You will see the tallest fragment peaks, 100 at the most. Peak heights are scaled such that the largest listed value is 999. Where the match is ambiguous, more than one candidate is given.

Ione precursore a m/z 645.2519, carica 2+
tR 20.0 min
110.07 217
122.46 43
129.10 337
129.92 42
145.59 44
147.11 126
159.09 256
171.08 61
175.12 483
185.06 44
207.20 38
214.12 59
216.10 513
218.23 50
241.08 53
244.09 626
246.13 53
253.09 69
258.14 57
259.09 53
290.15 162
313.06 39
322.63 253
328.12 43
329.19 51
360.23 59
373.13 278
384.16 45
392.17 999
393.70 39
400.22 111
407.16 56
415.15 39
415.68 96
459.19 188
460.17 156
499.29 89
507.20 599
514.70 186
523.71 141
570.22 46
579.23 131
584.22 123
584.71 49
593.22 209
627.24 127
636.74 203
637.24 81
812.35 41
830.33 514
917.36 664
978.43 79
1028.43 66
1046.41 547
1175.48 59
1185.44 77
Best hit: NEESWHDGC[Carbamidomethyl]R, 99%
Error: +0.1 ppm | Bonds covered: 7 of 9 | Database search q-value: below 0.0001 | Protein's organism: Homo sapiens
Labelled peaks: 110.07 is H immonium | 159.09 is W immonium | 175.12 is y1 | 216.10 is a2 | 241.08 is int EE-H2O | 244.09 is b2 | 253.09 is int HD | 259.09 is int EE | 322.63 is y5++ | 373.13 is b3 | 392.17 is y3 | 407.16 is y6-NH3++ | 415.68 is y6++ | 459.19 is y7++ | 460.17 is b4 | 507.20 is y4 | 514.70 is y8-H2O++ | 523.71 is y8++ | 579.23 is y9-H2O++ | 627.24 is y5-NH3 | 636.74 is prec-NH3++ | 830.33 is y6 | 917.36 is y7 | 1046.41 is y8

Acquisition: Taxon: Homo sapiens. Protease used: trypsin. Source instrument: Q Exactive HF.